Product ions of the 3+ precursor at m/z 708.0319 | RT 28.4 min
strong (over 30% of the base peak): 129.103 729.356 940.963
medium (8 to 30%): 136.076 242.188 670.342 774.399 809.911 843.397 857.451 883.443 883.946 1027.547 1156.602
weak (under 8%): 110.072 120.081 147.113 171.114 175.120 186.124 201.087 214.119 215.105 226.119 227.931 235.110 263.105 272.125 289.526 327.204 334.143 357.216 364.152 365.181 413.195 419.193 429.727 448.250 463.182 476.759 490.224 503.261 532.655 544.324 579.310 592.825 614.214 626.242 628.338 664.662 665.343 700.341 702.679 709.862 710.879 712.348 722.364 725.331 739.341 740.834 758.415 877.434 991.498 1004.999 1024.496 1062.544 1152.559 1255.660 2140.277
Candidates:
1. IKDFAEYVEGLKPEEAQR (strong)
Modifications: none
Formula: C95H148N24O31
Calculated monoisotopic mass: 2121.0742 Da
Precursor error: -0.2 ppm
Explained intensity: 55%
Bonds covered: 14 of 17
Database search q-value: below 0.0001
From protein: Dihydroprymidine dehydrogenase domain II, 4Fe-4S cluster (DEACI_4127, A0A8S0WRH5)
Organism: Acididesulfobacillus acetoxydans
Precursor neutral mass: 2121.074 Da
Labelled peaks:
- imm F, 120.081
- imm Y, 136.076
- internal GL, 171.114
- y1, 175.120
- internal AE, 201.087
- internal DF-CO, 235.110
- b2, 242.188
- internal DF, 263.105
- internal DFA, 334.143
- b3, 357.216
- internal AEY, 364.152
- y6++, 365.181
- internal DFAE, 463.182
- y8-H2O++, 476.759
- y4, 503.261
- y11++, 628.338
- y17+++, 670.342
- y12++, 709.862
- y6, 729.356
- y13++, 774.399
- y14++, 809.911
- y7, 857.451
- y15++, 883.443
- y15++ isotope, 883.946
- y16++, 940.963
- y17++, 1004.999
- y9, 1027.547
- b10, 1152.559
- y10, 1156.602
- y11, 1255.660

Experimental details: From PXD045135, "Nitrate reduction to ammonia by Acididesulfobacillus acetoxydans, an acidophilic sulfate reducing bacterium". Species: Acididesulfobacillus acetoxydans. Digestion protease: trypsin. MS/MS on Orbitrap Exploris 480, fragmentation by HCD.